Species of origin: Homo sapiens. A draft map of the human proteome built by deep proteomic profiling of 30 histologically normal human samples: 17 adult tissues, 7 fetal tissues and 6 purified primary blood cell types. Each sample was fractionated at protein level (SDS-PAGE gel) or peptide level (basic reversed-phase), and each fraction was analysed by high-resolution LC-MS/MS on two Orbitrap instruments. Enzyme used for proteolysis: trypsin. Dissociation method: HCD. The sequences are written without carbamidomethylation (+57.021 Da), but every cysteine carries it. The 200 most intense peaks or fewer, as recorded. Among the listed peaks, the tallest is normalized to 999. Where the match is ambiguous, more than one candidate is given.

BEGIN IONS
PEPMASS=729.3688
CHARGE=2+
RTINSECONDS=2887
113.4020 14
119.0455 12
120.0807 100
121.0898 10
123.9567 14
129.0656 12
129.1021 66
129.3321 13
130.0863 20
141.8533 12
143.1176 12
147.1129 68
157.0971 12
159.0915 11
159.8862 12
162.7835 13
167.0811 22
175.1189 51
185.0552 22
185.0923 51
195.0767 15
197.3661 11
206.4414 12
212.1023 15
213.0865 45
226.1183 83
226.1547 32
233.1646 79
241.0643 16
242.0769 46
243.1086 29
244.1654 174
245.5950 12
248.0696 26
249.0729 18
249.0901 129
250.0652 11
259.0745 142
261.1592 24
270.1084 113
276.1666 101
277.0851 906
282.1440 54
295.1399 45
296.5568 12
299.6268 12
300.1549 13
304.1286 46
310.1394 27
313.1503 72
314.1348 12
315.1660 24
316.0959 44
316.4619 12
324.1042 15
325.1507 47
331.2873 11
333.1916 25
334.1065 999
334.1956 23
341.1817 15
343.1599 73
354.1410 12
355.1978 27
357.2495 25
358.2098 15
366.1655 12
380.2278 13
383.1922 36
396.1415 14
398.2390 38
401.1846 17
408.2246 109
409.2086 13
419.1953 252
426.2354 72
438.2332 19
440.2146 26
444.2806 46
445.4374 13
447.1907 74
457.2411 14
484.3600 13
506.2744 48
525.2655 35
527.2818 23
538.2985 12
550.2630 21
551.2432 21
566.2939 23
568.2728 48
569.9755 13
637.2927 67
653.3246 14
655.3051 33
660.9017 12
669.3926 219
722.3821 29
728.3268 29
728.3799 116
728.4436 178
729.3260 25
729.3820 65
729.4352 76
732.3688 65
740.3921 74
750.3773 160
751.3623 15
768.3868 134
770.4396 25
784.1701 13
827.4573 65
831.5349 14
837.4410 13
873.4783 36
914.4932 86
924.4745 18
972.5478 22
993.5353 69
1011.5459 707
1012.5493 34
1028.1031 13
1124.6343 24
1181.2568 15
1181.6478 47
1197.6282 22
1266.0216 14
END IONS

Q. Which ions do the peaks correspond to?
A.
ion	m/z
y1	147.1129
y2	244.1654
y3	357.2495
y4	444.2806
y6	669.3926
y7	770.4396
y8	827.4573
y9	914.4932
y10	1011.5459
y10++	506.2744
y11	1124.6343
y12	1181.6478
b2	277.0851
b3	334.1065
b4	447.1907
y1-H2O	129.1021
y1-NH3	130.0863
y2-H2O	226.1547
y10-H2O	993.5353
b2-CH4SO	213.0865
b2-H2O	259.0745
b3-CH4SO	270.1084
b3-H2O	316.0959
b4-CH4SO	383.1922
a2	249.0901
a4	419.1953
int(PS-CO)	157.0971
int(PS-H2O)	167.0811
int(PS)	185.0923
int(PQ)	226.1183
int(EGL-H2O)	282.1440
int(PQS-H2O)	295.1399
int(EGL)	300.1549
int(PQS)	313.1503
int(PSGT)	343.1599
int(GLPS)	355.1978
int(PQSL)	426.2354
int(PSGTP)	440.2146
int(PSGTPQ)	568.2728
y10 iso1	1012.5493

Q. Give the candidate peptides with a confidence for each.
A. M[Oxidation]EGLPSGTPQSLPK
P(correct): 0.99
Not ruled out: none close

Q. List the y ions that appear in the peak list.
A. y1, y2, y3, y4, y6, y7, y8, y9, y10, y11 and y12.